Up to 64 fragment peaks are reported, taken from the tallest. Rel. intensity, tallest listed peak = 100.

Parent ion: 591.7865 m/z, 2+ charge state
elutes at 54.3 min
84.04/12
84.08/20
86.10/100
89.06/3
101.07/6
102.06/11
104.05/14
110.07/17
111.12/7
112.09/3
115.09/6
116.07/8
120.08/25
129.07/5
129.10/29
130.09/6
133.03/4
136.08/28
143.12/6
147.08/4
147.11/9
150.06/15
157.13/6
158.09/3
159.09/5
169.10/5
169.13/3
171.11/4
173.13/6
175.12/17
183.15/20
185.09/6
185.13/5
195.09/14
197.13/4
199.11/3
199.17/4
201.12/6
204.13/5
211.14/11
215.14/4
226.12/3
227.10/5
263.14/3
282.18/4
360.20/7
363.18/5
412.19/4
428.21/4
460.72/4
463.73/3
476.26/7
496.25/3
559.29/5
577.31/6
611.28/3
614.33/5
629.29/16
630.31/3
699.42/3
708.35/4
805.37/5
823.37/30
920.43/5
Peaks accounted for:
ion	m/z
y1 +M	150.06
y2 +I	263.14
y3 +P	360.20
b2 +GH	195.09
b4 +PA	363.18
b5 +L	476.26
b6 +T	577.31
b7 +M	708.35
b8 +D	823.37
b8(2+)	412.19
b9 +P	920.43
b9(2+)	460.72
b6-H2O	559.29
b8-H2O	805.37
int AL-CO	157.13
int PA	169.10
int PI-CO	183.15
int AL	185.13
int LT-H2O	197.13
int PI	211.14
int LT	215.14
int PAL	282.18
int PALTMD	629.29
immonium L/I	86.10
immonium M	104.05
immonium H	110.07
First choice: GHPALTMDPIM
How sure: confident, 99%
Modified residues: none
Elemental formula: C51H83N13O15S2
Matched intensity: 53%
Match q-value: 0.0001
Stretches of unproven order: G1-H2, P3-A4

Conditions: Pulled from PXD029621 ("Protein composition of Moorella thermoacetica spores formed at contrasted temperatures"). Origin (species): Moorella thermoacetica ATCC 39073. Experimental condition: strain: ATCC 39073; material: spores; treatment: sporulation at 55 °C; medium: meat liver agar; extract: total spore protein extract. Proteins were subjected to digestion with trypsin. Instrument used: Exactive Plus. Fragmentation used: HCD.